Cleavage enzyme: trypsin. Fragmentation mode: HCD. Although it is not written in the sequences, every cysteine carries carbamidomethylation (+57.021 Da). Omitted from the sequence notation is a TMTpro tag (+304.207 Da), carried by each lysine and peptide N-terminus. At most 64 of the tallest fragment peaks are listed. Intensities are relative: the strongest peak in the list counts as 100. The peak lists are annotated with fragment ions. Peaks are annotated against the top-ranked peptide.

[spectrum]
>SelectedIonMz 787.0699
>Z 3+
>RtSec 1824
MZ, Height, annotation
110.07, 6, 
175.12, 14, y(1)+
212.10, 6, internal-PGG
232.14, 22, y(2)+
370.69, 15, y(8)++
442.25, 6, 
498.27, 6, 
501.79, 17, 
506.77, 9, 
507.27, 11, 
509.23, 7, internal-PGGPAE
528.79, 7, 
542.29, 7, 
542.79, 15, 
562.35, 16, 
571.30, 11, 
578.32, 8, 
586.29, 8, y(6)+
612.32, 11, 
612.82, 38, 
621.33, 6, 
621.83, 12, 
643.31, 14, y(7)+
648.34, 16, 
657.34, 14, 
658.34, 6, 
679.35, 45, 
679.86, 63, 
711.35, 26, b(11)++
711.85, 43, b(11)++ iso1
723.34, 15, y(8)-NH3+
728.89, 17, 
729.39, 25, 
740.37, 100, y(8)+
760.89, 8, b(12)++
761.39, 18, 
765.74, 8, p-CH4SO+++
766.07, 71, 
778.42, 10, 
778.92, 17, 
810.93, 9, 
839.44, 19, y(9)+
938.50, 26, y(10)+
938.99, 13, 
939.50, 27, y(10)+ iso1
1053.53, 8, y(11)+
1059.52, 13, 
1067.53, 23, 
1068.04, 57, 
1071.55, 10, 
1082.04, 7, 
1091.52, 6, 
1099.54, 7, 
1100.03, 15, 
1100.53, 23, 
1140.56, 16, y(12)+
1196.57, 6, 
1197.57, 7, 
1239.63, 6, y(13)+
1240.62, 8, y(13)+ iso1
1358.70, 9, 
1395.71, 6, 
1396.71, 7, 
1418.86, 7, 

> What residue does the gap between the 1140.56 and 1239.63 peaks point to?
The observed gap, 99.07, agrees with the residue mass of valine (V), 99.07.

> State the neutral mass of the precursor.
2358.188 Da, found by subtracting 1.00728 from the m/z and multiplying the difference by 3.

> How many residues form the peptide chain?
A total of 21 residues.

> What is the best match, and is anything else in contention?
1) DRPGGSM[Oxidation]VVSDVVPGGPAEGR (99%)